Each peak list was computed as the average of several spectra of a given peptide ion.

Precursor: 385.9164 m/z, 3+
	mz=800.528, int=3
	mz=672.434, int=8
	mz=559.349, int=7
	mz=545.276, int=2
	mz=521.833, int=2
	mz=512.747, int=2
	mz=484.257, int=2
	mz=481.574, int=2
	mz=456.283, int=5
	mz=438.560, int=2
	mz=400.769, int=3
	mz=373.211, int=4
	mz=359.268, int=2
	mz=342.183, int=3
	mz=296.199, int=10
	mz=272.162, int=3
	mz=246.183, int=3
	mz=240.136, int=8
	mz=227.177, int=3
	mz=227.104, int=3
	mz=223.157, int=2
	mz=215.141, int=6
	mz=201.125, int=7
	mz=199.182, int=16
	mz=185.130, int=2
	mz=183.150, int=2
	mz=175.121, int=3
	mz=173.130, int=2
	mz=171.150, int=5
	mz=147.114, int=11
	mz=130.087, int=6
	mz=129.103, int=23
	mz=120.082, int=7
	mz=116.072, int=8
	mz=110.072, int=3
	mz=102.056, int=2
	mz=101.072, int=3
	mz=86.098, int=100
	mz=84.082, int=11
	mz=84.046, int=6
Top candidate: LIEKIAELVK - almost certain, 99%
Elemental formula: C54H98N12O15
Monoisotopic mass: 1154.7275 Da
Source protein: DNA gyrase subunit A (gyrA, P0AES4)
Protein positions: 273-282
Organism: Escherichia coli
Peak labels: imm. L/I at 86.098, y1-18 at 129.103, a2 at 199.182, imm. K-17 at 84.082, y1 at 147.114, y6 at 672.434, y5 at 559.349, y1-17 at 130.087, imm. E-18 at 84.046, y8-18(2+) at 456.283, y7 at 800.528, y2 at 246.183, b2 at 227.177, y7(2+) at 400.769, int. IA at 185.130, imm. E at 102.056, y3 at 359.268, y9(2+) at 521.833

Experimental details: The specimen is from Escherichia coli. Fragmentation mode: HCD.